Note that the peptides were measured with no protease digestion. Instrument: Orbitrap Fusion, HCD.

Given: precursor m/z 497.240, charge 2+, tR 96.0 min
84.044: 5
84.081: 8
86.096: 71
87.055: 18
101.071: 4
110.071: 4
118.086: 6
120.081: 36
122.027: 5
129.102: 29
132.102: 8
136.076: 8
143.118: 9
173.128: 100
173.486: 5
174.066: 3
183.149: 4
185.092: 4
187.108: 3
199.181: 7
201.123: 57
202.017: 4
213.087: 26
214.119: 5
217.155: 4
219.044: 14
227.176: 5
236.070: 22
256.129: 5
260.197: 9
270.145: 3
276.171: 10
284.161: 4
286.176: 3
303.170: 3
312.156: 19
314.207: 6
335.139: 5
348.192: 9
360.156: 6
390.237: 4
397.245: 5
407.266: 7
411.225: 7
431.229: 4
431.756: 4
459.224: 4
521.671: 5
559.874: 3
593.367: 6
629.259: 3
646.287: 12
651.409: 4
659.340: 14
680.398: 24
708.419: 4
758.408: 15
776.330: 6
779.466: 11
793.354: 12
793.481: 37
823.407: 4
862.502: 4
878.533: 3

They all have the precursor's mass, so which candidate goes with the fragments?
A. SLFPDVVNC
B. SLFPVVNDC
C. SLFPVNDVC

Answer: A (SLFPDVVNC).

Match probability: 98%
Fragment annotation: imm L/I = 86.096; imm N = 87.055; imm F = 120.081; y1 = 122.027; a2 = 173.128; int PD-CO = 185.092; b2 = 201.123; int PD = 213.087; int VN = 214.119; y2-NH3 = 219.044; y2 = 236.070; int PDV = 312.156; y3 = 335.139; b3 = 348.192; int FPD = 360.156; int PDVV = 411.225; int FPDV = 459.224; y6-NH3 = 629.259; y6 = 646.287; b6 = 659.340; b7 = 758.408; y7-NH3 = 776.330; y7 = 793.354